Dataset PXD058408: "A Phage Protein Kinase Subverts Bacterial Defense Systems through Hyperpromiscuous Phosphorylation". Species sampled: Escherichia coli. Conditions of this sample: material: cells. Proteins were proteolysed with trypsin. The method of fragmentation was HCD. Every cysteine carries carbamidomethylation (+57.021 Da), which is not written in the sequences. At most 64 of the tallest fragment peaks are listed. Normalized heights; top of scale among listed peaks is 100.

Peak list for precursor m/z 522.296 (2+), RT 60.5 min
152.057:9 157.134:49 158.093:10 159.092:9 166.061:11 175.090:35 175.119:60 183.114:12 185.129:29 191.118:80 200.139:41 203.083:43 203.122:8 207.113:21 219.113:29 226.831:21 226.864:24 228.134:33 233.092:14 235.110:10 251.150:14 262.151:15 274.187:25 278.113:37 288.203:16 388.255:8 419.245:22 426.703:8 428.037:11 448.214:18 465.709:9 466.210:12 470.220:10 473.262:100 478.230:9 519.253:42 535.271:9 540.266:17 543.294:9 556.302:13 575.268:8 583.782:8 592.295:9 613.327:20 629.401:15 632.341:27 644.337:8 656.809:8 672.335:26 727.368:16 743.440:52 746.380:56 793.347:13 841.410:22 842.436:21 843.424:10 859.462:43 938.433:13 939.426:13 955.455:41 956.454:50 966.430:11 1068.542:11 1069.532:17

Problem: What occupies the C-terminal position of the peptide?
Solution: R, arginine.

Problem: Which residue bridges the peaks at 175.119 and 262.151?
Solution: Subtraction gives 87.032, which matches the residue mass of serine (S) (87.032).

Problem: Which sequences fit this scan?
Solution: {"AIINLAGESR": "99%"}

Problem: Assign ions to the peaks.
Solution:
| m/z | ion |
|---|---|
| 157.134 | a2 |
| 158.093 | y1-NH3 |
| 175.119 | y1 |
| 185.129 | b2 |
| 262.151 | y2 |
| 448.214 | y4 |
| 519.253 | y5 |
| 632.341 | y6 |
| 746.380 | y7 |
| 842.436 | y8-NH3 |
| 859.462 | y8 |
Likely also present: FAYNINNNGHMLR [z=3] - b2 219.113, y2 288.203, y3 419.245, y4 556.302, y5 613.327, y6 727.368, y7 841.410, y8 955.455, y9 1068.542